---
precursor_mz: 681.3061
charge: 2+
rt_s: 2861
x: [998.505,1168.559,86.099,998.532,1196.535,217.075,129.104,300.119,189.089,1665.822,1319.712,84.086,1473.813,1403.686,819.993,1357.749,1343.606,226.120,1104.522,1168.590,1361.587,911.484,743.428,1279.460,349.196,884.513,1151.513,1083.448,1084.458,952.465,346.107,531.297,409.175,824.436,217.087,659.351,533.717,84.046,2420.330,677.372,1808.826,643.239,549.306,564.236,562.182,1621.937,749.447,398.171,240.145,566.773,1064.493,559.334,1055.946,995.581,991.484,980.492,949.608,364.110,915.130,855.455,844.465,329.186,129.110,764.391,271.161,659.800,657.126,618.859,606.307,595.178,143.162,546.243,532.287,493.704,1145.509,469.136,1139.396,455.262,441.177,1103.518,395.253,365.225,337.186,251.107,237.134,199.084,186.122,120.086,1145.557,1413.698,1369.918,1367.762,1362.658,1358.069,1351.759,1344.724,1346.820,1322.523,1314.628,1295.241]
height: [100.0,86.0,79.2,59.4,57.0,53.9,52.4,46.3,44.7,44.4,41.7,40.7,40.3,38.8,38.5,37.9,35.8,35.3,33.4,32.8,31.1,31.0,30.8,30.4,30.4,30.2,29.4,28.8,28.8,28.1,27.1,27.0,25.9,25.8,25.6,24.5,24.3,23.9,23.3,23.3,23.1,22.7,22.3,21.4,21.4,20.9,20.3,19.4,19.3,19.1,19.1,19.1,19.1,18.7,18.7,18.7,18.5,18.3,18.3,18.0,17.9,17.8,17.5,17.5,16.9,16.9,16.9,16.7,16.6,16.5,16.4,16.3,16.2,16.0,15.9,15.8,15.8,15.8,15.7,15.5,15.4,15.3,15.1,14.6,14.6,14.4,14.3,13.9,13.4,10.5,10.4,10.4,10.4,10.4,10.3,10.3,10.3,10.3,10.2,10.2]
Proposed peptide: SEM(ox)SSFQRNLF (probable)
Elemental formula: C58H88N16O20S; Monoisotopic mass: 1360.6082 Da; Bond coverage: 8 of 10; Protein: Fatty acid CoA ligase Acsl3 (ACSL3, O95573); Position in protein: 399-409; Taxon: Homo sapiens; Residues the ladder does not order: S1-E2, R8-N9
Interpreted peaks:
| m/z | ion |
|---|---|
| 549.306 | y4 |
| 677.372 | y5 |
| 824.436 | y6 |
| 911.484 | y7 |
| 998.505 | y8 |
| 1145.557 | y9 |
| 217.087 | b2 |
| 364.110 | b3 |
| 1083.448 | b9 |
| 1196.535 | b10 |
| 531.297 | y4-H2O |
| 532.287 | y4-NH3 |
| 980.492 | y8-H2O |
| 300.119 | b3-CH4SO |
| 346.107 | b3-H2O |
| 533.717 | b9-NH3(2+) |
| 189.089 | a2 |
| 84.046 | E-H2O immonium |
| 86.099 | L/I immonium |
| 129.110 | R immonium |
| 1084.458 | b9+i |

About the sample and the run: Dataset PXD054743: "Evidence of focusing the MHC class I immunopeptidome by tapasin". Taxon: Homo sapiens. The study asks whether the peptide-editing chaperone tapasin focuses the MHC class I peptide repertoire toward high-affinity ligands. MHC class I peptides were eluted from 721.220 cells engineered to express tapasin and one of three closely related allomorphs: HLA-B*44:02 (tapasin dependent), HLA-B*44:05 (tapasin independent) or HLA-B*44:05 W147A (tapasin dependent). The peptides of each line were fractionated into pools and analysed by mass spectrometry. Sample conditions: strain: LCL 721.220; material: B-lymphoblast cell line; genotype: HLA-B*44:05 W147A mutant with tapasin; extract: MHC class I immunoaffinity purified peptides, acid eluted; fraction: 4. Was there a digestion step? No, the peptides were measured without protease treatment. Acquired on TripleTOF 5600.